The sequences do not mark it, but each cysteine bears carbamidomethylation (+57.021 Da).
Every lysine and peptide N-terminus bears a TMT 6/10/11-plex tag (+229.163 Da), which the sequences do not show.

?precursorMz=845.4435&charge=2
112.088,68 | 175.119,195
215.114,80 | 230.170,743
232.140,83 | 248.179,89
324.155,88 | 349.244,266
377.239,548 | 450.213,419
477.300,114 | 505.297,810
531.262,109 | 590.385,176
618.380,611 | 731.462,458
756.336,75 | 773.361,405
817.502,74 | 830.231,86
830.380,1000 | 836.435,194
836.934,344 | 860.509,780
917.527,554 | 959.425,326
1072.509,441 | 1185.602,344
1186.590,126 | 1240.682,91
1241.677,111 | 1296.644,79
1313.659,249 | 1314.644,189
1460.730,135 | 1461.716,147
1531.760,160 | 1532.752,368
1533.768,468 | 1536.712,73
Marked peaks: 112.088: immonium R-NH3, 175.119: y1, 215.114: y2-NH3, 230.170: tag ion, 232.140: y2, 324.155: PPE internal, 349.244: a1, 377.239: b1, 450.213: y4, 477.300: a2, 505.297: b2, 590.385: a3, 618.380: b3, 731.462: b4, 756.336: y7-NH3, 773.361: y7, 830.380: y8, 836.435: prec-H2O²⁺, 836.934: prec-NH3²⁺, 860.509: b5, 917.527: b6, 959.425: y9, 1072.509: y10, 1185.602: y11, 1240.682: b9, 1241.677: b9+i, 1313.659: y12
Putative peptide: FQILEGPPESMGR
Confidence: 99%
Modified residues: only the fixed ones; Molecular formula: C72[13C]4H121N18[15N]O22S; Precursor error: -2.0 ppm; Matched intensity: 82%; Protein's organism: Mus musculus; Measured neutral mass: 1688.872 Da; Order not fixed by the main ion series: P7-E9, S10-M11

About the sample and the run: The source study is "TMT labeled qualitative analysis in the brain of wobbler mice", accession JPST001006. Organism(s): Mus musculus. The study compares brain proteomes of wobbler mice, a model of amyotrophic lateral sclerosis (ALS), with wild-type littermates. Samples were TMT-labelled, pooled and fractionated at high pH; each run is one fraction of the pooled mixture. Proteolysis: trypsin. Mass spectrometer used: Q Exactive.